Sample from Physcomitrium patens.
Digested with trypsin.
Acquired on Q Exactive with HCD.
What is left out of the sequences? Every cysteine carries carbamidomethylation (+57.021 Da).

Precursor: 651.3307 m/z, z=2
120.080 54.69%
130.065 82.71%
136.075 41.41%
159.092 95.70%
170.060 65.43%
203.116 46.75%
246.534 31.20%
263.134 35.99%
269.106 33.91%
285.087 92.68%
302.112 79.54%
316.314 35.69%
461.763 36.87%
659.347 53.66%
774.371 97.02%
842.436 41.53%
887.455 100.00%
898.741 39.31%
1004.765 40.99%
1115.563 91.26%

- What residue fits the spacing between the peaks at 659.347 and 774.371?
  A difference of 115.024 is observed; it matches aspartate (D), residue mass 115.027.

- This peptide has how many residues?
  Number of residues: 10.

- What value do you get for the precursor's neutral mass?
  1300.647 Da, i.e. (m/z − 1.00728) × 2.

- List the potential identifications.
  WDLLDNEQLR
Confidence: 99%

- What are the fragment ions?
  659.347 is y5, 774.371 is y6, 887.455 is y7, 1115.563 is y9, 302.112 is b2, 159.092 is imm W

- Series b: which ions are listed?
  b2.

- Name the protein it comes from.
  1,4-alpha-glucan branching enzyme (LOC112278354, A0A7I4FJ89), residues 690 to 699.

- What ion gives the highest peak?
  For m/z 887.455, the assignment is y7: the last 7 residues (LDNEQLR), charge 1+.